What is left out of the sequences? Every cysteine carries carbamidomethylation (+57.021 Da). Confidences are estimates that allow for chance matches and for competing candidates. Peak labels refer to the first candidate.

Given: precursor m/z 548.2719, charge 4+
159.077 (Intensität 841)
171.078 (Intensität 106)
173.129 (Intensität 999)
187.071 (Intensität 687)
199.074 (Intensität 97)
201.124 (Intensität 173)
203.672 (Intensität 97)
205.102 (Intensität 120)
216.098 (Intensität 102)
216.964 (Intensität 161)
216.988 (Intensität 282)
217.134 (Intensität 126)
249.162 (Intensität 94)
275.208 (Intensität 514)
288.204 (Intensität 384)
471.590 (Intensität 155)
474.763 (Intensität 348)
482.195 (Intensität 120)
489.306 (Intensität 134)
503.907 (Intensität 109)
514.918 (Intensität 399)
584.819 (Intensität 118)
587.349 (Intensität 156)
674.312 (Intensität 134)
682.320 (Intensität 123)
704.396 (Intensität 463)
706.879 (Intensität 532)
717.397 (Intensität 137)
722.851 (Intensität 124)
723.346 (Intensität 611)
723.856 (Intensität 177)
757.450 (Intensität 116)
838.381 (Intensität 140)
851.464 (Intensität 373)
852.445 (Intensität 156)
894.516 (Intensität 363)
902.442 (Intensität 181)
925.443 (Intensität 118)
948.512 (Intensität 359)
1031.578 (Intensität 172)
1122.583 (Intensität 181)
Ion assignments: 275.208 y_2; 489.306 y_4; 704.396 y_6; 851.464 y_7; 948.512 y_8; 474.763 y_8++; 1122.583 y_10; 902.442 y_17++; 187.071 b_2; 159.077 a_2; 674.312 internal PFSQVD
Interpretation: GESLTSGEHAVSSPFSQVDKK
Posterior probability: 90%
Chemical formula: C93H148N26O35; Calculated monoisotopic mass: 2189.0600 Da; Intensity explained: 39%; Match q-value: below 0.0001; Protein match: Beta-ketoacyl-[acyl-carrier-protein] synthase III (fabH, Q8DSN2); Observed mass: 2189.058 Da

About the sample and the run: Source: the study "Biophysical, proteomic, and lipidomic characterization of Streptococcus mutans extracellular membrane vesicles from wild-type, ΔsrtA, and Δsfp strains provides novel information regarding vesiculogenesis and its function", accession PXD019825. Sample origin: Streptococcus mutans serotype C. Recorded for this sample: material: cytoplasmic membrane; medium: Terleckyj defined medium; genotype: srtA deletion. The proteins had been digested by trypsin. Spectrometer: Q Exactive HF.